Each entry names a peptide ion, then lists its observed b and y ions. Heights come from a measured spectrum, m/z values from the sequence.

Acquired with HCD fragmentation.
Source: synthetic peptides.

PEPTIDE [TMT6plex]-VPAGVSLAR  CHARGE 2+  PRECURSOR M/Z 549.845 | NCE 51
	(175.12 100) <y1>
	(246.16 15) <y2>
	(329.24 77) <b1>
	(359.24 7) <y3>
	(426.29 3) <b2>
	(446.27 10) <y4>
	(545.34 3) <y5>
	(554.35 52) <b4>
	(602.36 11) <y6>
	(653.42 15) <b5>
	(673.40 12) <y7>
	(740.45 9) <b6>
	(770.45 29) <y8>

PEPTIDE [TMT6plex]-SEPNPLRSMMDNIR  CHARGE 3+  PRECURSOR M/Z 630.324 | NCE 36
	(175.12 38) <y1>
	(288.20 4) <y2>
	(317.20 8) <b1>
	(402.25 52) <y3>
	(446.24 52) <b2>
	(512.29 8) <b7++>
	(543.30 7) <b3>
	(555.81 4) <b8++>
	(616.82 6) <y10++>
	(621.33 6) <b9++>
	(648.31 11) <y5>
	(657.34 69) <b4>
	(686.85 7) <b10++>
	(722.36 68) <y12++>
	(744.36 100) <b11++>
	(779.35 14) <y6>
	(786.88 6) <y13++>
	(801.38 70) <b12++>
	(857.93 11) <b13++>
	(866.39 96) <y7>

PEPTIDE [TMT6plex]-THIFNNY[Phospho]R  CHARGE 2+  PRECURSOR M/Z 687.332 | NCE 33
	(175.12 77) <y1>
	(331.22 100) <b1>
	(418.15 13) <y2>
	(421.74 15) <b5++>
	(468.28 88) <b2>
	(478.76 20) <b6++>
	(522.23 26) <y7++>
	(532.19 16) <y3>
	(581.36 75) <b3>
	(600.28 27) <b7++>
	(728.43 33) <b4>
	(793.30 96) <y5>
	(842.47 19) <b5>
	(906.39 45) <y6>
	(956.52 13) <b6>
	(1043.45 66) <y7>
	(1199.54 33) <b7>

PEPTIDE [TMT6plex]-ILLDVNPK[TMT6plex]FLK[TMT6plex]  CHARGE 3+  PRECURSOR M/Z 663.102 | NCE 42
	(343.25 81) <b1>
	(376.28 71) <y1>
	(456.34 58) <b2>
	(489.36 32) <y2>
	(497.35 3) <y4++>
	(545.87 68) <y5++>
	(569.42 22) <b3>
	(602.89 14) <y6++>
	(636.43 43) <y3>
	(652.43 21) <y7++>
	(676.44 17) <b8++>
	(684.45 100) <b4>
	(709.94 8) <y8++>
	(749.97 5) <b9++>
	(766.48 10) <y9++>
	(783.52 19) <b5>
	(823.03 13) <y10++>
	(897.56 28) <b6>
	(993.69 4) <y4>
	(1090.74 17) <y5>
	(1204.78 5) <y6>

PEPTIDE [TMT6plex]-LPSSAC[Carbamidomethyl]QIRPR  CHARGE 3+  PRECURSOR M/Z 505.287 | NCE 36
	(175.12 17) <y1>
	(214.64 1) <y3++>
	(271.18 2) <y4++>
	(272.17 19) <y2>
	(335.21 3) <y5++>
	(343.25 36) <b1>
	(415.23 4) <y6++>
	(428.27 3) <y3>
	(440.31 2) <b2>
	(450.75 3) <y7++>
	(494.26 4) <y8++>
	(527.34 10) <b3>
	(537.78 4) <y9++>
	(541.36 2) <y4>
	(586.30 100) <y10++>
	(614.37 23) <b4>
	(621.84 6) <b9++>
	(669.42 3) <y5>
	(670.37 7) <b10++>
	(685.41 22) <b5>
	(829.45 4) <y6>
	(845.44 6) <b6>
	(973.50 4) <b7>
	(987.52 1) <y8>
	(1074.55 2) <y9>
	(1086.58 1) <b8>
	(1171.60 3) <y10>

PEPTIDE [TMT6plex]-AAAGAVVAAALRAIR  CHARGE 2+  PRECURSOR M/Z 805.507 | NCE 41
	(175.12 62) <y1>
	(288.20 9) <y2>
	(301.21 100) <b1>
	(359.24 15) <y3>
	(372.24 82) <b2>
	(443.28 50) <b3>
	(500.30 32) <b4>
	(515.34 5) <y4>
	(571.34 57) <b5>
	(626.39 21) <b12++>
	(661.91 11) <b13++>
	(670.41 49) <b6>
	(718.45 12) <b14++>
	(769.48 30) <b7>
	(770.50 12) <y7>
	(840.51 17) <b8>
	(841.54 13) <y8>
	(911.55 19) <b9>
	(940.61 13) <y9>
	(982.59 12) <b10>
	(1167.73 10) <y12>
	(1238.77 8) <y13>

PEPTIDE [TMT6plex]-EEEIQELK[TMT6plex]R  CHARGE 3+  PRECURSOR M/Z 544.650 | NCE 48
	(175.12 66) <y1>
	(266.69 2) <y2++>
	(323.23 11) <y3++>
	(359.21 38) <b1>
	(387.76 2) <y4++>
	(451.78 3) <y5++>
	(488.26 66) <b2>
	(508.33 6) <y6++>
	(532.38 1) <y2>
	(572.85 4) <y7++>
	(617.30 100) <b3>
	(637.37 4) <y8++>
	(645.46 3) <y3>
	(730.38 22) <b4>
	(774.50 2) <y4>
	(858.44 10) <b5>
	(902.56 3) <y5>
	(987.48 9) <b6>
	(1015.65 2) <y6>
	(1100.57 3) <b7>
	(1273.73 1) <y8>

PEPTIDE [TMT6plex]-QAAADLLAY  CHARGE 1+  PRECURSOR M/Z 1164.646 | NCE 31
	(358.23 21) <b1>
	(429.27 21) <b2>
	(500.30 27) <b3>
	(571.34 17) <b4>
	(686.37 100) <b5>
	(799.45 51) <b6>
	(912.54 35) <b7>
	(983.57 21) <b8>

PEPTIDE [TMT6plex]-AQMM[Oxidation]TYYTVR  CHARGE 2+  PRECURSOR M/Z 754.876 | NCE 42
	(175.12 100) <y1>
	(274.19 21) <y2>
	(301.21 64) <b1>
	(375.24 10) <y3>
	(429.27 71) <b2>
	(538.30 8) <y4>
	(560.31 37) <b3>
	(701.36 40) <y5>
	(707.34 9) <b4>
	(802.41 14) <y6>
	(808.39 7) <b5>
	(971.45 4) <b6>

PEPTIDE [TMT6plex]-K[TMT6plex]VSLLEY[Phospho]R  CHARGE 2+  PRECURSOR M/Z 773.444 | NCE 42
	(175.12 51) <y1>
	(418.15 100) <y2>
	(443.81 38) <b4++>
	(500.35 24) <b5++>
	(547.19 8) <y3>
	(564.87 31) <b6++>
	(587.43 54) <b1>
	(660.28 11) <y4>
	(686.39 5) <b7++>
	(686.50 13) <b2>
	(860.39 16) <y6>
	(886.61 19) <b4>
	(959.46 22) <y7>
	(999.70 15) <b5>
	(1128.74 15) <b6>
	(1371.77 14) <b7>